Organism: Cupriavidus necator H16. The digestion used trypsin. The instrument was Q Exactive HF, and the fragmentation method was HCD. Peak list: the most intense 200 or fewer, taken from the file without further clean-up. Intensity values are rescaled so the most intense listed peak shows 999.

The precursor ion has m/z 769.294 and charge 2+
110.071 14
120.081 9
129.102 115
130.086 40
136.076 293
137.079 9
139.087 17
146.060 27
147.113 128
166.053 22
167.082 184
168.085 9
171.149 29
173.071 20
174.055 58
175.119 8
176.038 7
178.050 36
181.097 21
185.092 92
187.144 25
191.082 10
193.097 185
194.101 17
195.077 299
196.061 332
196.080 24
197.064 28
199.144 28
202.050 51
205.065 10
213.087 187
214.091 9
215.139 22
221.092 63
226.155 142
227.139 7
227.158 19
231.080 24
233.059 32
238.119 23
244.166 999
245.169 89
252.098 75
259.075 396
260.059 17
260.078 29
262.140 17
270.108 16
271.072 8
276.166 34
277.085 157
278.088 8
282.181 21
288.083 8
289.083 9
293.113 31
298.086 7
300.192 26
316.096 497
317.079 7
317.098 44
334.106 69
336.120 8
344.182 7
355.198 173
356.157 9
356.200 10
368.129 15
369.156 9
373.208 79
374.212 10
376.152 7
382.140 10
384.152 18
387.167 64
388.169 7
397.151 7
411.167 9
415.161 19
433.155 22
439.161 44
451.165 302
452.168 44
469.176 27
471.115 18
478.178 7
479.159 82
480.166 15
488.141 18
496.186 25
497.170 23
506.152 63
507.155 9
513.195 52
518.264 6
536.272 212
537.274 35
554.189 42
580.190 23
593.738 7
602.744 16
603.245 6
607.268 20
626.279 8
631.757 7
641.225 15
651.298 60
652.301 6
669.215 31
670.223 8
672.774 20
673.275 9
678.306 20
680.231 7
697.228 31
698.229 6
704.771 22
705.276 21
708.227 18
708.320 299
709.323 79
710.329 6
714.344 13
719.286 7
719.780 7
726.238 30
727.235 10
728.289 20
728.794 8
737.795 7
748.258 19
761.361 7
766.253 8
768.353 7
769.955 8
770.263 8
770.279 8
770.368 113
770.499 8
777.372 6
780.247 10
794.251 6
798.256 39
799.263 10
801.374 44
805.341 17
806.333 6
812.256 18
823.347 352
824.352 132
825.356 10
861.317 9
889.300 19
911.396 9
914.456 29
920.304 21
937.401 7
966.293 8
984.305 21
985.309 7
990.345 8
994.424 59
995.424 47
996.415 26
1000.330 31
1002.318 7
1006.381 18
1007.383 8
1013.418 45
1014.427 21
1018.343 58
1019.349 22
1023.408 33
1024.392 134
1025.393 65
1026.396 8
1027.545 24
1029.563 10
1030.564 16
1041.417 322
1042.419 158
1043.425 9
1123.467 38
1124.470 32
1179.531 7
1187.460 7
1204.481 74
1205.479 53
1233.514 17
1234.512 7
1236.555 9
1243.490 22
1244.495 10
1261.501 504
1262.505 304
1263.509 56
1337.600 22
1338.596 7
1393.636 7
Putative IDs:
* EM[Oxidation]GYW[Dioxidation]DGDYEPK: 90%
PTMs: oxidation on M2 and dioxidation on W5
Molecular formula: C67H88N14O26S
Explained intensity: 68%
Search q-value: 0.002
Interpreted peaks: 129.10 y1-H2O+, 130.09 y1-NH3+, 136.08 Imm-Y, 137.08 Imm-Y M+1, 147.11 y1+, 193.10 int(GY-CO), 194.10 int(GY-CO) M+1, 205.07 int(M[Oxidation]G), 213.09 b2-CH4SO+, 214.09 b2-CH4SO+ M+1, 221.09 int(GY), 226.16 y2-H2O+, 227.14 y2-NH3+, 227.16 y2-H2O+ M+1, 244.17 y2+, 245.17 y2+ M+1, 259.08 b2-H2O+, 260.08 b2-H2O+ M+1, 270.11 b3-CH4SO+, 277.09 b2+, 278.09 b2+ M+1, 288.08 int(DGD), 293.11 int(YE), 316.10 b3-H2O+, 317.10 b3-H2O+ M+1, 334.11 b3+, 336.12 int(GDY), 355.20 y3-H2O+, 356.20 y3-H2O+ M+1, 368.13 int(M[Oxidation]GY), 373.21 y3+, 374.21 y3+ M+1, 382.14 int(YW[Dioxidation]), 439.16 int(GYW[Dioxidation]), 469.18 a4+, 479.16 b4-H2O+, 480.17 b4-H2O+ M+1, 497.17 b4+, 506.15 int(W[Dioxidation]DGD), 507.16 int(W[Dioxidation]DGD) M+1, 518.26 y4-H2O+, 536.27 y4+, 537.27 y4+ M+1, 554.19 int(GYW[Dioxidation]D), 593.74 y9-H2O++, 602.74 y9++, 603.25 y9++ M+1, 651.30 y5+, 652.30 y5+ M+1, 672.77 y11-CH4SO++, 673.28 y11-CH4SO++ M+1, 697.23 b5-H2O+, 698.23 b5-H2O+ M+1, 704.77 y11++, 705.28 y11++ M+1, 708.32 y6+, 709.32 y6+ M+1, 710.33 y6+ M+2, 805.34 y7-H2O+, 812.26 b6-H2O+, 823.35 y7+, 824.35 y7+ M+1, 825.36 y7+ M+2, 984.31 b8-H2O+, 985.31 b8-H2O+ M+1, 1002.32 b8+, 1023.41 y8-H2O+, 1024.39 y8-NH3+, 1025.39 y8-NH3+ M+1, 1026.40 y8-NH3+ M+2, 1041.42 y8+, 1042.42 y8+ M+1, 1043.43 y8+ M+2, 1187.46 y9-NH3+, 1204.48 y9+, 1205.48 y9+ M+1, 1243.49 y10-H2O+, 1244.50 y10-H2O+ M+1, 1261.50 y10+, 1262.51 y10+ M+1, 1263.51 y10+ M+2